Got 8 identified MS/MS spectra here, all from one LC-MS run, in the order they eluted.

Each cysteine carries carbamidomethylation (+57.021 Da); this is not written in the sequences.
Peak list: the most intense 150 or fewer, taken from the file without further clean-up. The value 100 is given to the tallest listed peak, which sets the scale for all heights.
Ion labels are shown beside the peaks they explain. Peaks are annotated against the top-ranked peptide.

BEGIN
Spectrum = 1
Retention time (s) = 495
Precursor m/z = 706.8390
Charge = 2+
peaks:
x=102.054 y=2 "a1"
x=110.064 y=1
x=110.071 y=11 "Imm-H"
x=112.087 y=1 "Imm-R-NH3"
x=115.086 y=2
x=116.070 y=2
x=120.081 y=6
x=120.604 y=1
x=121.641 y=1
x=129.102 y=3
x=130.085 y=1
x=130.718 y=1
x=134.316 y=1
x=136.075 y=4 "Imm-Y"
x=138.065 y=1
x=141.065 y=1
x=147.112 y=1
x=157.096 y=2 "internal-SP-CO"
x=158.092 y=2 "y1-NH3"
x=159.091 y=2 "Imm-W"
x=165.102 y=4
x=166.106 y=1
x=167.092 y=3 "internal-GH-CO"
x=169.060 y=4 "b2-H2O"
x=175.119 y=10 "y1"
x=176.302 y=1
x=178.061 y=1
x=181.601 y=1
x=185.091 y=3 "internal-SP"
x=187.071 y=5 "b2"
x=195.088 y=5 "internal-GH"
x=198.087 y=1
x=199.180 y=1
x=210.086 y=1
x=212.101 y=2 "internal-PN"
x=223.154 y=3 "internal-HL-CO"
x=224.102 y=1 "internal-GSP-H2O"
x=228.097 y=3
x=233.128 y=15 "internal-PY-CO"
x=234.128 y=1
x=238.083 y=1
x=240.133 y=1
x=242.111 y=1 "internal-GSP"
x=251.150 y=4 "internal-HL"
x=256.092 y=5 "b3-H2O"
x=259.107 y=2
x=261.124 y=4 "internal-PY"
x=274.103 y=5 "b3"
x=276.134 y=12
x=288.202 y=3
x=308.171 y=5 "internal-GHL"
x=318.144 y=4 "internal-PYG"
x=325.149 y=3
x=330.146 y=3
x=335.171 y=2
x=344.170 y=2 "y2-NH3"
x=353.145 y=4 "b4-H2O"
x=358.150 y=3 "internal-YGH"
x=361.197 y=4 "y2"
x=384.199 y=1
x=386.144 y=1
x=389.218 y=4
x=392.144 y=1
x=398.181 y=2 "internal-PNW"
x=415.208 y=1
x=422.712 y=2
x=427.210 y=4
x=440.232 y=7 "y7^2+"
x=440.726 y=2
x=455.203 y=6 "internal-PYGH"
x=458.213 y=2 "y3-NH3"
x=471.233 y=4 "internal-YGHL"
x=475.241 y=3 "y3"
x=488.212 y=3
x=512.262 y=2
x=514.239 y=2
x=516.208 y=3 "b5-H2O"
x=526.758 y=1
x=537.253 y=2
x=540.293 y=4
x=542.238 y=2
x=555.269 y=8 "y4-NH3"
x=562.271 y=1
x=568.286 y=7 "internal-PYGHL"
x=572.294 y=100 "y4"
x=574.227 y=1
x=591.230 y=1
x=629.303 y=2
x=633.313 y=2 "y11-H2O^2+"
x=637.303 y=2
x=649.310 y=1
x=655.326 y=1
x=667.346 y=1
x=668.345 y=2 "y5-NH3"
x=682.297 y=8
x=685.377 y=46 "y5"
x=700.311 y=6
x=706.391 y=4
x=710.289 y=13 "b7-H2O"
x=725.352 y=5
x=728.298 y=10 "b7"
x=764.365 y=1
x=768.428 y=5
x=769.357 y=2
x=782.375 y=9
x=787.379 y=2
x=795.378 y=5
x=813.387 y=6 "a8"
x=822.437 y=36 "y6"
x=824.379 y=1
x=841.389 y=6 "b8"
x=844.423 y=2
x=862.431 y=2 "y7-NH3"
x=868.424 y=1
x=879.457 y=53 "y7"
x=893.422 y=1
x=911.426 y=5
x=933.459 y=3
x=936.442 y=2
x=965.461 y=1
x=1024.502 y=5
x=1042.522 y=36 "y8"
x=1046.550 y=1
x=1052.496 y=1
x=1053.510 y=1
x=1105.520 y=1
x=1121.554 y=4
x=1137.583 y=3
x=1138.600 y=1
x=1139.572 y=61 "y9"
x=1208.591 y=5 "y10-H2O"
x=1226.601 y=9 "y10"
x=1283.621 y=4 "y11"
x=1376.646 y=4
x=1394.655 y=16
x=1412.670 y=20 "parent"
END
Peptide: EGSPYGHLPNWR, near certain
Backbone bonds with an ion: 11 of 11 | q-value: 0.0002 | Observed mass: 1411.663 Da

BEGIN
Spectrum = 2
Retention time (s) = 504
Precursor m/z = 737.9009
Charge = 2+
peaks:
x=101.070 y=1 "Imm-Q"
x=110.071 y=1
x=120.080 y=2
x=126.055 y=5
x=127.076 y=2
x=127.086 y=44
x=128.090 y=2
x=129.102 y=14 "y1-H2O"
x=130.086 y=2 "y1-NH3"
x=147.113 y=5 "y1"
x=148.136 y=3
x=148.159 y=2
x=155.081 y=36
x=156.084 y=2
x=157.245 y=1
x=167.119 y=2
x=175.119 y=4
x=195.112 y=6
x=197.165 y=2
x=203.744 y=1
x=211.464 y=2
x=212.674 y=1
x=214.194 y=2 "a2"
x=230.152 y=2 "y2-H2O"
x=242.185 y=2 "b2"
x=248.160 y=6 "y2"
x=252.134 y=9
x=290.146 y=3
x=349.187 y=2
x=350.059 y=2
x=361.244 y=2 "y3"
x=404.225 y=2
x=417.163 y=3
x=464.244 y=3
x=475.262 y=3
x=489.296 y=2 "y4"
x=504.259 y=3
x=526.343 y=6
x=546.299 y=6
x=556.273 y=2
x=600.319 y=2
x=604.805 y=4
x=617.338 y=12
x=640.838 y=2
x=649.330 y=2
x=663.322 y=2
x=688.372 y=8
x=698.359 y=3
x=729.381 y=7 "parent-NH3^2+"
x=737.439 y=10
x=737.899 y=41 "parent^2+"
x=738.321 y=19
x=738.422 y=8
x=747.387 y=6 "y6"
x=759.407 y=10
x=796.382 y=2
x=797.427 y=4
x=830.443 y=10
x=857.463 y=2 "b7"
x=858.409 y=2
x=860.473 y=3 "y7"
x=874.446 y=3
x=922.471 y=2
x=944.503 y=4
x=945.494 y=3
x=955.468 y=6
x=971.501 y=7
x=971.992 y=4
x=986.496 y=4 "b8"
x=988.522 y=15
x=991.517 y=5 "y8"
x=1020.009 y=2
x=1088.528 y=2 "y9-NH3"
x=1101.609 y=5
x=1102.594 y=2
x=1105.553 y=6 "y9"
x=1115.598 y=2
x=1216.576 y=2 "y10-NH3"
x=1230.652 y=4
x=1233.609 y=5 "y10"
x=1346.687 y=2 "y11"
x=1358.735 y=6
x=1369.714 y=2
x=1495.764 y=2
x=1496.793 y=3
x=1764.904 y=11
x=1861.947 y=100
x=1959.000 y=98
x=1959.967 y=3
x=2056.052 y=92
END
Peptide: KLQNMLEEQLTK, very likely
Backbone bonds with an ion: 11 of 11 | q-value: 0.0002 | Observed mass: 1473.787 Da

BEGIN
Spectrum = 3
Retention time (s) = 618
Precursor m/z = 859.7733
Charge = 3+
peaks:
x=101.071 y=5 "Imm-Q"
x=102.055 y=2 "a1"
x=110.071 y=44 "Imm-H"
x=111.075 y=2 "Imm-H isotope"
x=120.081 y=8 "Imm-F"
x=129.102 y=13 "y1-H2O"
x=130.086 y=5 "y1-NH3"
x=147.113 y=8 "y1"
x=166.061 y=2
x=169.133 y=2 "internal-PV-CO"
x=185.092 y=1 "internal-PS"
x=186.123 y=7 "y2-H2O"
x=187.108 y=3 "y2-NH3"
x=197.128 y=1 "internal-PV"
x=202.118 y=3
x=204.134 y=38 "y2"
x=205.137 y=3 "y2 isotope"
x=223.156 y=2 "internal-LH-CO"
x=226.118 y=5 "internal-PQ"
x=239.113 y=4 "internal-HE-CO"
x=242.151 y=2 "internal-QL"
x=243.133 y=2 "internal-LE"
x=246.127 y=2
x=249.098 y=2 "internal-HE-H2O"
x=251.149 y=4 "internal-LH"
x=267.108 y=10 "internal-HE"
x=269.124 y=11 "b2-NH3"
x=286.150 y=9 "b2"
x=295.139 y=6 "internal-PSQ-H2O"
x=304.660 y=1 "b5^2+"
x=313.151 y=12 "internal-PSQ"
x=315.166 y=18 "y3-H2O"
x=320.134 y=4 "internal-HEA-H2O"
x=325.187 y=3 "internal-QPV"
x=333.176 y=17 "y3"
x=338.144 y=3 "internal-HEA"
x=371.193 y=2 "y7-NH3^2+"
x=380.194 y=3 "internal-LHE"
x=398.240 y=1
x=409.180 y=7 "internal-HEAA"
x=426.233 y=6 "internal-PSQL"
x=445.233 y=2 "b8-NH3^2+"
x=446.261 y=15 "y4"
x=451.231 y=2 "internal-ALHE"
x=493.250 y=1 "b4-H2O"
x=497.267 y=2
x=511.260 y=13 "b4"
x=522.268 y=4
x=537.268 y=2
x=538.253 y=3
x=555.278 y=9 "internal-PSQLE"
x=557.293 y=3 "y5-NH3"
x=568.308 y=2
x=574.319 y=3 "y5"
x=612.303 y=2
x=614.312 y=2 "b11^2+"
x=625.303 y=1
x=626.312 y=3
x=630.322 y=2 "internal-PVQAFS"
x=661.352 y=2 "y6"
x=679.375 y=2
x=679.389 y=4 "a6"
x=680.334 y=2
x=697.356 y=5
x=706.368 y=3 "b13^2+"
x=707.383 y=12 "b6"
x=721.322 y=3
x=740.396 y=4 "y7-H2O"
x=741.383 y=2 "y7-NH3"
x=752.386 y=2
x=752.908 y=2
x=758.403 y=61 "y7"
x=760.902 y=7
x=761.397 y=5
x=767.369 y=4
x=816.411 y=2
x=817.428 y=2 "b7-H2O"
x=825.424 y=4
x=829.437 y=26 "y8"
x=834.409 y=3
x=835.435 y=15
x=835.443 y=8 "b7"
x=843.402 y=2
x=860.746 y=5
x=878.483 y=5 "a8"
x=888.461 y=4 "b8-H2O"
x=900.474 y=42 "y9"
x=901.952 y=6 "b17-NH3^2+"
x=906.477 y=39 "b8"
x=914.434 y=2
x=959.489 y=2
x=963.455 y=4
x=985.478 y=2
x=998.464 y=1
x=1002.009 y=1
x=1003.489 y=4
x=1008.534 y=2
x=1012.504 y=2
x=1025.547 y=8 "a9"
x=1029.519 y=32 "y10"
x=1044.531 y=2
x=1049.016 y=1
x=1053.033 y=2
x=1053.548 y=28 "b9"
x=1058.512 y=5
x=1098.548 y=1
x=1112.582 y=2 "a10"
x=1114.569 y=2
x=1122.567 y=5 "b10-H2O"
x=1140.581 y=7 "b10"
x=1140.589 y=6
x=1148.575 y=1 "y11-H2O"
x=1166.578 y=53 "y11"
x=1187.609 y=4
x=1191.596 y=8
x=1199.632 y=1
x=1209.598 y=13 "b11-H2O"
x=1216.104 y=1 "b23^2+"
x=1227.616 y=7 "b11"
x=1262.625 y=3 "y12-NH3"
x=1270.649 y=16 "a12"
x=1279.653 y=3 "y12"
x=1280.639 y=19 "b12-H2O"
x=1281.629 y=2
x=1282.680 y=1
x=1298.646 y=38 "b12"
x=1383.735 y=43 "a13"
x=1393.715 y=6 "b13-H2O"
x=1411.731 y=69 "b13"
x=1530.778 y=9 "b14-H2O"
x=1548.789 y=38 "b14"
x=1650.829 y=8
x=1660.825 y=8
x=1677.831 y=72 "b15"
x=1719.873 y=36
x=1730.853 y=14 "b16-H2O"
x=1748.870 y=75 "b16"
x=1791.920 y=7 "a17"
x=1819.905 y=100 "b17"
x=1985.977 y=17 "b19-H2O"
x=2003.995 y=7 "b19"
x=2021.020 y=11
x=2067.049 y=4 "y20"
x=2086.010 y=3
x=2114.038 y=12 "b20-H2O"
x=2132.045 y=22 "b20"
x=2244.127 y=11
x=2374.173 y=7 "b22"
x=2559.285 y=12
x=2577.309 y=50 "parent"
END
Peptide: ERPQPVQAFSSALHEAAPSQLEGK, near certain
Backbone bonds with an ion: 21 of 23 | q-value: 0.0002 | Observed mass: 2576.298 Da

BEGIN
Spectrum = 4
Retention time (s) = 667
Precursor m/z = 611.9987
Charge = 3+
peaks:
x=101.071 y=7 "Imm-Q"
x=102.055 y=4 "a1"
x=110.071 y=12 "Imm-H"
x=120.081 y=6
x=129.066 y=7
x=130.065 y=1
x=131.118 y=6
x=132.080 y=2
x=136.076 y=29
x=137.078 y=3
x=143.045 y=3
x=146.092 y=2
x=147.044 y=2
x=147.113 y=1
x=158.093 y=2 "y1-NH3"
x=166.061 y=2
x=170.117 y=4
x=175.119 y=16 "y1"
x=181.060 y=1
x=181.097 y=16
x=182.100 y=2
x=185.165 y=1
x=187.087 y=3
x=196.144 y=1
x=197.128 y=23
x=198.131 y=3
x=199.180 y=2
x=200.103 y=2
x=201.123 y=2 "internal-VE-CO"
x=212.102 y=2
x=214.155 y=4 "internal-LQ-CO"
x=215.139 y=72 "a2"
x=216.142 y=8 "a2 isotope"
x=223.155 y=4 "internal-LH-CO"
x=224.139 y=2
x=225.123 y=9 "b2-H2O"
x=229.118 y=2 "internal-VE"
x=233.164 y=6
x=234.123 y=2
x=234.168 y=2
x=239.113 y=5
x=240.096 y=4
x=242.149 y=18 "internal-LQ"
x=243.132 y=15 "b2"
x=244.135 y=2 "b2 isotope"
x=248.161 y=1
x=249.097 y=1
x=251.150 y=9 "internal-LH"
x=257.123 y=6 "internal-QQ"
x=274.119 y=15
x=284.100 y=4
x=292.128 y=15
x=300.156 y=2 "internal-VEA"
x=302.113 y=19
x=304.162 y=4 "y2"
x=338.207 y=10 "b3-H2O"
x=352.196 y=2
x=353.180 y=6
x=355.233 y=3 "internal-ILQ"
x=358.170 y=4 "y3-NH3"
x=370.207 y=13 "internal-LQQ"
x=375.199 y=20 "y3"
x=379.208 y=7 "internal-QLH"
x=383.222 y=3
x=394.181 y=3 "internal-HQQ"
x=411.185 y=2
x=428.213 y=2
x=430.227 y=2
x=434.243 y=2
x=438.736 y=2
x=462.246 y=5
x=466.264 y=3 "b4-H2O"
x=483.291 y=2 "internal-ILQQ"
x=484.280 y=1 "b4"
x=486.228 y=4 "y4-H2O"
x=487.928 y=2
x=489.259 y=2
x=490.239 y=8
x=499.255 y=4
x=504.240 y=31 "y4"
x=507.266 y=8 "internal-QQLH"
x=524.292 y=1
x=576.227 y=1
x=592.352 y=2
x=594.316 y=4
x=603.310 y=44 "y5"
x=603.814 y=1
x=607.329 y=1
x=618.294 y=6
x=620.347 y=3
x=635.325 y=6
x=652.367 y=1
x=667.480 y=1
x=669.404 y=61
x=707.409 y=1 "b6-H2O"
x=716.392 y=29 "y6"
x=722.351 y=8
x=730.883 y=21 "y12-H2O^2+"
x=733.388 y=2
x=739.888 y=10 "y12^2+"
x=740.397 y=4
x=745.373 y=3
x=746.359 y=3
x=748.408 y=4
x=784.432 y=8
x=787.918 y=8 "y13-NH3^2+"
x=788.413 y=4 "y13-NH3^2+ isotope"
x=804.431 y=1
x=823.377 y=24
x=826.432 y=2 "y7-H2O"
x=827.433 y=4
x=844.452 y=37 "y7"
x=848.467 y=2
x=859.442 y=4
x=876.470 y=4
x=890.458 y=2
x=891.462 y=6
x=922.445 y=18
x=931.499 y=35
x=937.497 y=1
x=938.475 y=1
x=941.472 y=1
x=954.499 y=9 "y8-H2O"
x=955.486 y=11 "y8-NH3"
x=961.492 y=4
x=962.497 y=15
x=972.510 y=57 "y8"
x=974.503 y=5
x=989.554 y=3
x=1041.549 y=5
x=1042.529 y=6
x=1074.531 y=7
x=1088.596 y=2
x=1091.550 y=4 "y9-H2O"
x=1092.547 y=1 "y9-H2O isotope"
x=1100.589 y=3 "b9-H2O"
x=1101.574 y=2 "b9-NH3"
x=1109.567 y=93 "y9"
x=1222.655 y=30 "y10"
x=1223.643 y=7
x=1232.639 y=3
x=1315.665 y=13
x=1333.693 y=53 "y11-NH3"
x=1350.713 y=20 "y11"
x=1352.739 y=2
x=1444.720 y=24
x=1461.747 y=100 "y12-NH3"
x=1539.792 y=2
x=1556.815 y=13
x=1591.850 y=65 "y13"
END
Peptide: EILQQLHQQLVEAER, near certain
Backbone bonds with an ion: 13 of 14 | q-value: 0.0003 | Observed mass: 1832.974 Da

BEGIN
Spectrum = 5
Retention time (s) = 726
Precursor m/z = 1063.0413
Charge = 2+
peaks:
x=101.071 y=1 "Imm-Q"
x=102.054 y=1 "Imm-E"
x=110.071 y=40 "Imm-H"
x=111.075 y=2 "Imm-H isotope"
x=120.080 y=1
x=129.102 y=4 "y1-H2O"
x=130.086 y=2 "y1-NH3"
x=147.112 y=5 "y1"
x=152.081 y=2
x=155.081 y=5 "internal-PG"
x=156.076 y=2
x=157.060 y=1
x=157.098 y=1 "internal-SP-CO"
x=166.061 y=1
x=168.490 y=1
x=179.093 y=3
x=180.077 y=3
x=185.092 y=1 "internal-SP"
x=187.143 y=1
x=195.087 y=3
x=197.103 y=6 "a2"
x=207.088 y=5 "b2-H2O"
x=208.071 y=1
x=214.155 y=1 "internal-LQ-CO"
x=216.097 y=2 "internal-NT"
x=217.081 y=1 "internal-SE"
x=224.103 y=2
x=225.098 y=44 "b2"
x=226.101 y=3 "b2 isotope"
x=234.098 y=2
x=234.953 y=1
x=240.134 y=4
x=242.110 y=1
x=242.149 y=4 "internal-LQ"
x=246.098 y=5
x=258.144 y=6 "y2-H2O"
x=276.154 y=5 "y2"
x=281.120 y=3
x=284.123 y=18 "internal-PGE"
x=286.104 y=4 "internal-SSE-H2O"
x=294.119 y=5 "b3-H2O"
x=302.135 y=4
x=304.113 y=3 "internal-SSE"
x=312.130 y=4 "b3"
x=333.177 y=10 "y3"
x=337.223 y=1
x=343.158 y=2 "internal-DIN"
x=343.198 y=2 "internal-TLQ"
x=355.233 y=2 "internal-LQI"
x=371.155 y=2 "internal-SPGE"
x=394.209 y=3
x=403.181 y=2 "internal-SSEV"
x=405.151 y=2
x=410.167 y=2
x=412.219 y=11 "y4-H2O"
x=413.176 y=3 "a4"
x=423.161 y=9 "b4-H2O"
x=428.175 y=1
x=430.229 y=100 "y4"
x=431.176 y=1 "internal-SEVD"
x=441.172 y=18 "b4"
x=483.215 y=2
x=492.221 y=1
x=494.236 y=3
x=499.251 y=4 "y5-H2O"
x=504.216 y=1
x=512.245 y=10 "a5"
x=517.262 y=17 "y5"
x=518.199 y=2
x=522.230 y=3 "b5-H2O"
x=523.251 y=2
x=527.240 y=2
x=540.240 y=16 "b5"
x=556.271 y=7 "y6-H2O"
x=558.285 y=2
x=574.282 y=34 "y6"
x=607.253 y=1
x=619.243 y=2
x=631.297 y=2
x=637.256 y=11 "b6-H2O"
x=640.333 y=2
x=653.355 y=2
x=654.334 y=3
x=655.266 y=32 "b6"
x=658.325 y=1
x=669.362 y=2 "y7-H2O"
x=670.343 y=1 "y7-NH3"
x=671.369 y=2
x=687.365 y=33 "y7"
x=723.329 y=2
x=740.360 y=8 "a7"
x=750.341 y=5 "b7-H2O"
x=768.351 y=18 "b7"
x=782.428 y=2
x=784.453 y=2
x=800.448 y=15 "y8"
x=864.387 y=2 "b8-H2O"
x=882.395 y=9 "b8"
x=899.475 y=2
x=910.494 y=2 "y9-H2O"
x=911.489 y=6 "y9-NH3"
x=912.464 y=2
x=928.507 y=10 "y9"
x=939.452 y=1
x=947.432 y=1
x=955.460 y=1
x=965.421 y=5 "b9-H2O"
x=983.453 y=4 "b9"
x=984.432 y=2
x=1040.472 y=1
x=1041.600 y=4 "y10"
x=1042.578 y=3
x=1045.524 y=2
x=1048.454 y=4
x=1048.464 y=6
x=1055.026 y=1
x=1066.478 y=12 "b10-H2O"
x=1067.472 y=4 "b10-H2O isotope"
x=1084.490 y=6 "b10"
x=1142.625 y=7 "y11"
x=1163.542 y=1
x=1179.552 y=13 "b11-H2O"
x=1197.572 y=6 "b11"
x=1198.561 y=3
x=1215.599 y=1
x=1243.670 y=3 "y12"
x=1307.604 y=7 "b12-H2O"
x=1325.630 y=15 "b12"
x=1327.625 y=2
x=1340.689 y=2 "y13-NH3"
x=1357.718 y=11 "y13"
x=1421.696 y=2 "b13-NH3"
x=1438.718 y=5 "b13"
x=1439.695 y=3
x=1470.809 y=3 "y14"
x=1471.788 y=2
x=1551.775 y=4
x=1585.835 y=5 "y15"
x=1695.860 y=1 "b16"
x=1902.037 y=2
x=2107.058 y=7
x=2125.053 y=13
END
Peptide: HSSEVDINTTLQILGSPGEK, near certain
Backbone bonds with an ion: 18 of 19 | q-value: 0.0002 | Observed mass: 2124.068 Da

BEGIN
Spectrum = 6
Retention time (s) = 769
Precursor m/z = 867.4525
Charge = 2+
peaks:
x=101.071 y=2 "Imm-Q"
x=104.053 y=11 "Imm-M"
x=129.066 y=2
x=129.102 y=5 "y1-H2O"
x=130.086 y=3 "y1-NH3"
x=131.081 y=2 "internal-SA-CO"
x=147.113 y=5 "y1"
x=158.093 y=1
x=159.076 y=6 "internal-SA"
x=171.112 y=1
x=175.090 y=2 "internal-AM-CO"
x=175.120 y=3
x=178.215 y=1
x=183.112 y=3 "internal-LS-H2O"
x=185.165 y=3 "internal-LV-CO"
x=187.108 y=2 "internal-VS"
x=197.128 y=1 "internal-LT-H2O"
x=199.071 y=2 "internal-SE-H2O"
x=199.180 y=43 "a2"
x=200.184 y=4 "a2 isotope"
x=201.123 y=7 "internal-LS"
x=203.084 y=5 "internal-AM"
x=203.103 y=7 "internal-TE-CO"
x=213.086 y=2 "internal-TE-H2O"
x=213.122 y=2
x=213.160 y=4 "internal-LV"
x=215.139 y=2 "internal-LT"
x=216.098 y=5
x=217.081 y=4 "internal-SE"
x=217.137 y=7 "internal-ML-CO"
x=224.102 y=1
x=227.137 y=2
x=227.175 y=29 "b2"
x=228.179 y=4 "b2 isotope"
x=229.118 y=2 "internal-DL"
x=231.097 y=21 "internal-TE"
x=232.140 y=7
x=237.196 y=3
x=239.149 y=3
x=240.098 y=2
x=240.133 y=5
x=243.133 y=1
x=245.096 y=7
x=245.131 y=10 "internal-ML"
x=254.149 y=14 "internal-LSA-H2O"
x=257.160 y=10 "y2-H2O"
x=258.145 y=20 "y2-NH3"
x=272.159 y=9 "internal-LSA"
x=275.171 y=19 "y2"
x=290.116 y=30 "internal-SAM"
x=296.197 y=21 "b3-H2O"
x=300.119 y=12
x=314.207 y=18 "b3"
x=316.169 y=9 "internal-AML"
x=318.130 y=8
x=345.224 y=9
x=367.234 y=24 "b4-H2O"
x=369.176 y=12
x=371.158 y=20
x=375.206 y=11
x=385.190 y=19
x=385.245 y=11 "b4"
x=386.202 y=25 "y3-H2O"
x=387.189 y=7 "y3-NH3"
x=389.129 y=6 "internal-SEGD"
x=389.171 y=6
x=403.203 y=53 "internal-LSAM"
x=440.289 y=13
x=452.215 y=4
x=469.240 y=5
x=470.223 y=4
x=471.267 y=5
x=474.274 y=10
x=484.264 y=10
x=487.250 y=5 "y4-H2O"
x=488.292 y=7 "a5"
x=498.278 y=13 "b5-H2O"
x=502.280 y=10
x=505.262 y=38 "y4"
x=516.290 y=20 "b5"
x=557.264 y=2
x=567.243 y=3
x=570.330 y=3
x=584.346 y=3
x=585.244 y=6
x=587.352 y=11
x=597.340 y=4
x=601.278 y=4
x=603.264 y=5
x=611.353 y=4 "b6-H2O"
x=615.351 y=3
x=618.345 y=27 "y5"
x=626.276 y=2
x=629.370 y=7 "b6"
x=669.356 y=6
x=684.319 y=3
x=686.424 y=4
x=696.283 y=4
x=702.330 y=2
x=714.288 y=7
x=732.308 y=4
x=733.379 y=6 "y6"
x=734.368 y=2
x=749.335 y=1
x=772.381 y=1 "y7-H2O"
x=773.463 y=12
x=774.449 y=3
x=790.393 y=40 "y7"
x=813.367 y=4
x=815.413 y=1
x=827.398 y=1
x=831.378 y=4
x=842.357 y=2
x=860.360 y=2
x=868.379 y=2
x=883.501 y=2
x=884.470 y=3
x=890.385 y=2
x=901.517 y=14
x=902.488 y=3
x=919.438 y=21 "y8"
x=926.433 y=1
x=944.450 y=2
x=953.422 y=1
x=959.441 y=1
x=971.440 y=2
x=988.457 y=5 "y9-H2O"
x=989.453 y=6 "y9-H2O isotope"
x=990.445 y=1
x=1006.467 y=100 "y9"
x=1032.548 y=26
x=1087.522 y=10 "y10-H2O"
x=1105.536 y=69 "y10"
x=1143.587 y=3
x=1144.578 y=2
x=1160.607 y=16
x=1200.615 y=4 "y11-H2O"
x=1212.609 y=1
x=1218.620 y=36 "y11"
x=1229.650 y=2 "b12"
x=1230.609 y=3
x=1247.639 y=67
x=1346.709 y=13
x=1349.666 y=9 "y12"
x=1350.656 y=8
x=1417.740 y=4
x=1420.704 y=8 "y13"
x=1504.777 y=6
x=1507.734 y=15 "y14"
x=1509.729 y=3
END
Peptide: LLSAMLVSEGDLTEQK, near certain
Backbone bonds with an ion: 13 of 15 | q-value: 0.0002 | Observed mass: 1732.890 Da

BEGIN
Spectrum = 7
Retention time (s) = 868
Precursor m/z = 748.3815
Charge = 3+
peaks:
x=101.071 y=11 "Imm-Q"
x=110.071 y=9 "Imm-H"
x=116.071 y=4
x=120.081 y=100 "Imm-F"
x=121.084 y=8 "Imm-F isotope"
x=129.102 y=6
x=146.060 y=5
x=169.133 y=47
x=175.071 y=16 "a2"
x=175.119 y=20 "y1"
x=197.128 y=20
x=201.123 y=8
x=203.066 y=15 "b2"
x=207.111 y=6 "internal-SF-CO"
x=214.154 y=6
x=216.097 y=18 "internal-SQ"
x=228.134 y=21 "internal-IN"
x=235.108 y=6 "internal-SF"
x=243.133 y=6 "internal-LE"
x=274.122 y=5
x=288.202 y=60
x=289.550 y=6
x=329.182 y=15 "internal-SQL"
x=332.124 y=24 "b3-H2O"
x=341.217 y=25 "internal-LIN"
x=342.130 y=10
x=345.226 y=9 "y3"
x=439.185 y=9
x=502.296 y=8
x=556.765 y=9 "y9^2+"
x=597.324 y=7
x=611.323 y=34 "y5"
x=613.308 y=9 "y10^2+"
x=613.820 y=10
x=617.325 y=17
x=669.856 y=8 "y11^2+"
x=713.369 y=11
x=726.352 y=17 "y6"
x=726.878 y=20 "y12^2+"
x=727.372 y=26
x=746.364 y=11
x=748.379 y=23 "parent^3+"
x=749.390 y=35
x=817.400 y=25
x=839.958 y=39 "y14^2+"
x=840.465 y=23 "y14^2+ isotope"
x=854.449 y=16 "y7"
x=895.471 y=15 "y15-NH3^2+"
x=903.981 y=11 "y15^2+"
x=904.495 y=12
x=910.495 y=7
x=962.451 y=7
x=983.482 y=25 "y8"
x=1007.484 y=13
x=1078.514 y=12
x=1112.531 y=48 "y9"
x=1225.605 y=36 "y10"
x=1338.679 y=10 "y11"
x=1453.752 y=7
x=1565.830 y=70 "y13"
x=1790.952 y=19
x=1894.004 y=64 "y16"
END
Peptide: DSFSQLINLLEEKDHEAVR, near certain
Backbone bonds with an ion: 15 of 18 | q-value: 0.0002 | Observed mass: 2242.123 Da

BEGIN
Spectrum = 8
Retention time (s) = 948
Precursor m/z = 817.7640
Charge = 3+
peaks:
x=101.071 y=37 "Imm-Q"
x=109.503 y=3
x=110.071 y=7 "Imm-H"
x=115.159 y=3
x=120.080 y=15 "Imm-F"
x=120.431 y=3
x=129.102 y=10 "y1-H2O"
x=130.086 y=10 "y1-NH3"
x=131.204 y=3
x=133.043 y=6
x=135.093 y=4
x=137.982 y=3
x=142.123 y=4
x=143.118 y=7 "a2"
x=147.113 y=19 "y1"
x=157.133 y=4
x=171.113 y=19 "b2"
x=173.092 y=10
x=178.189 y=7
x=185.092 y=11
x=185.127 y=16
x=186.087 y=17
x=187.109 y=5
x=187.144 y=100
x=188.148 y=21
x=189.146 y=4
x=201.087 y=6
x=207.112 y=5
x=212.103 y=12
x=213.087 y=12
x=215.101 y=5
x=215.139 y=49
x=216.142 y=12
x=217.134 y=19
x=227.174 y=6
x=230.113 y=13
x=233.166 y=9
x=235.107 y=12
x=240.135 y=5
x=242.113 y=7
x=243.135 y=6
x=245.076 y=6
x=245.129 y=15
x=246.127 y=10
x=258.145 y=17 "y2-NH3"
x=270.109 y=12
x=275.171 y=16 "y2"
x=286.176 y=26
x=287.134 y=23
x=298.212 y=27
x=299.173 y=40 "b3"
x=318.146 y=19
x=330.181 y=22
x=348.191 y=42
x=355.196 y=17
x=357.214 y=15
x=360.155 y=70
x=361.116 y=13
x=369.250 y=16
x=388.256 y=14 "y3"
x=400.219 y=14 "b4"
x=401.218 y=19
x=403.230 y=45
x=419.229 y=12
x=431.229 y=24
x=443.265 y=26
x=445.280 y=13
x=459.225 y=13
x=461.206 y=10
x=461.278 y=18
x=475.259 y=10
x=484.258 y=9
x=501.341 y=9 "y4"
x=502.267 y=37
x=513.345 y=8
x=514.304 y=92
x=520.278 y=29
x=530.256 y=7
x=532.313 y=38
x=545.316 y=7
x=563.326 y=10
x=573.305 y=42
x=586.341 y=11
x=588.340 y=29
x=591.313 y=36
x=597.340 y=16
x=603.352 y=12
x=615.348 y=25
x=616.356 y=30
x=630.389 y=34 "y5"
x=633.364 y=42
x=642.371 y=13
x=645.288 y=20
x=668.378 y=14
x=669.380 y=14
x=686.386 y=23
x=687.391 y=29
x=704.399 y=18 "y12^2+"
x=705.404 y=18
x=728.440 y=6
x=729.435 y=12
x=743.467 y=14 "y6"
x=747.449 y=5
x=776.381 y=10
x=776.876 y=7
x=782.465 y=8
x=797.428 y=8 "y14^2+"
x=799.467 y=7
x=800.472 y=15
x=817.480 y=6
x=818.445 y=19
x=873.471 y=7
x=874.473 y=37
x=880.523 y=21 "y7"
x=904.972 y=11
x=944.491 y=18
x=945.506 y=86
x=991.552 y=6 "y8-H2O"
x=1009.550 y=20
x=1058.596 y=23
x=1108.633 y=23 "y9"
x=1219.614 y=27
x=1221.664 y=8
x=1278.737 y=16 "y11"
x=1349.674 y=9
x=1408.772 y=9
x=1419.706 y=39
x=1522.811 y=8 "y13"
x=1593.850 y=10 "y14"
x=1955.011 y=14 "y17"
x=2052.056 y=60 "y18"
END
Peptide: LGQTPFDVADEGLVEHLELLQK, near certain
Backbone bonds with an ion: 16 of 21 | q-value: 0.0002 | Observed mass: 2450.270 Da

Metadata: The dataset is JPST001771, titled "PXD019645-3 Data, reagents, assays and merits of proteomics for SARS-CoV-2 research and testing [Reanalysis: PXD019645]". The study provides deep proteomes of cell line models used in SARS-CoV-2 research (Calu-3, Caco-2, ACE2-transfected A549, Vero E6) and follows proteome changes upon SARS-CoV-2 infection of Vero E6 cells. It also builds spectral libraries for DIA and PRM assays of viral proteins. The proteins were cleaved with trypsin. Which instrument? Orbitrap Fusion Lumos.